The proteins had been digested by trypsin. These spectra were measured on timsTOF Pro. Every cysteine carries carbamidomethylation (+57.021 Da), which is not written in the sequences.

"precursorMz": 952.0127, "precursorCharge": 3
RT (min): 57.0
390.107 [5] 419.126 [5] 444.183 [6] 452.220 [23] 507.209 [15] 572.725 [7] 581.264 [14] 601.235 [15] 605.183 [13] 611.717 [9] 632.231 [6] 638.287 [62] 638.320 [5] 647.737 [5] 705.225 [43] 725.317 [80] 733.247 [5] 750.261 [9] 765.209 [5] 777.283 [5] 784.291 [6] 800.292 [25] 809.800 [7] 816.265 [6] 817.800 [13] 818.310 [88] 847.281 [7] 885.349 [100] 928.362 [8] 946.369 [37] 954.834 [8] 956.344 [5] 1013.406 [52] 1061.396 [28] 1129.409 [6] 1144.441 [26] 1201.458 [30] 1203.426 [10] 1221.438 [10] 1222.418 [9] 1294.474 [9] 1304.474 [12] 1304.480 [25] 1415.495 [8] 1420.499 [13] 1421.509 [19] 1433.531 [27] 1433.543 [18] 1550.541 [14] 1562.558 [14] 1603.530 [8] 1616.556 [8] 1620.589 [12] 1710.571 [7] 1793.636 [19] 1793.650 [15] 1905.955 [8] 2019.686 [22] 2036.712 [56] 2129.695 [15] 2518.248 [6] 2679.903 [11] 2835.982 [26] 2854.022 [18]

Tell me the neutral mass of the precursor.
That works out to 2853.016 Da: (m/z − 1.00728) × 3.

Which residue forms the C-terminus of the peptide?
It is arginine (R).

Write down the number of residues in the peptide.
Residues: 22.

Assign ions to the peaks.
452.22 is y3, 581.26 is y4, 638.29 is y5, 725.32 is y6, 885.35 is y7, 1013.41 is y8, 507.21 is y8(2+), 1144.44 is y9, 572.73 is y9(2+), 1304.48 is y10, 1433.53 is y11, 1562.56 is y12, 1793.64 is y14, 954.83 is y15(2+), 2036.71 is y16, 705.23 is b5, 818.31 is b6, 946.37 is b7, 1061.40 is b8, 1221.44 is b9, 1421.51 is b11, 1550.54 is b12, 1710.57 is b13, 2129.70 is b16, 2679.90 is b21, 1415.50 is y11-H2O, 1616.56 is y13-NH3, 2019.69 is y16-NH3, 800.29 is b6-H2O, 928.36 is b7-H2O, 1203.43 is b9-H2O, 2854.02 is p, 390.11 is NCD internal

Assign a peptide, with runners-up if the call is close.
WENCDIQDCAEECMQCSGENYR (firm)

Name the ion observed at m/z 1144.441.
The peak at m/z 1144.441 belongs to y9, i.e. the last 9 residues (MQCSGENYR), charge 1+.

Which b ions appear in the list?
b5, b6, b7, b8, b9, b11, b12, b13, b16 and b21.

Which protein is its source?
Plasminogen (LOC109113661, A0A8C1KWA6, Cyprinus carpio), residues 184 to 205 (other genes whose proteins hold it: 2).

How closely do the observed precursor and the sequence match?
The calculated m/z comes out at 952.0137, for an error of -1.1 ppm.